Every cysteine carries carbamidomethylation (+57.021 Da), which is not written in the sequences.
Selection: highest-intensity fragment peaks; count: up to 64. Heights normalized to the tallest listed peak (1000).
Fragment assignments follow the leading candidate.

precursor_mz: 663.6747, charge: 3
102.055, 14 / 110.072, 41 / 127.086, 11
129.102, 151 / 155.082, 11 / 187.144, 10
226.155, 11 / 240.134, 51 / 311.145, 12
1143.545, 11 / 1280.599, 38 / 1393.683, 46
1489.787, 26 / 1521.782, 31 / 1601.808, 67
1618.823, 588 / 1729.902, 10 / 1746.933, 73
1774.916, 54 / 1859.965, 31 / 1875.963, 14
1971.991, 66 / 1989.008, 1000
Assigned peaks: y9 (1143.55), y10 +H (1280.60), y11 +L (1393.68), y12 +K (1521.78), y13 +P (1618.82), y14 +K (1746.93), y15 +E (1875.96), y13-NH3 (1601.81), y14-NH3 (1729.90), prec (1989.01), Imm-E (102.06), Imm-H (110.07)
Likeliest peptide: [Acetyl]-AEKPKLHYFNARGRME [fairly high]
Modified residues: acetylation on the N-terminus | Molecular formula: C88H137N27O24S | Precursor error: -1.4 ppm | Bond coverage: 7 of 15 | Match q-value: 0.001 | Protein match: Glutathione S-transferase A1 (GSTA1, P08263) | Taxon: Homo sapiens | Neutral mass: 1988.002 Da | Order taken from the database: Y8-E16

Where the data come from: Species: Homo sapiens. Recorded for this sample: material: jejunum biopsy tissue; extract: peptides, guanidine HCl homogenate, acetonitrile precipitation, HLB solid phase extraction, reduced and alkylated. Note that the peptides were measured with no protease digestion. Acquisition instrument: Q Exactive.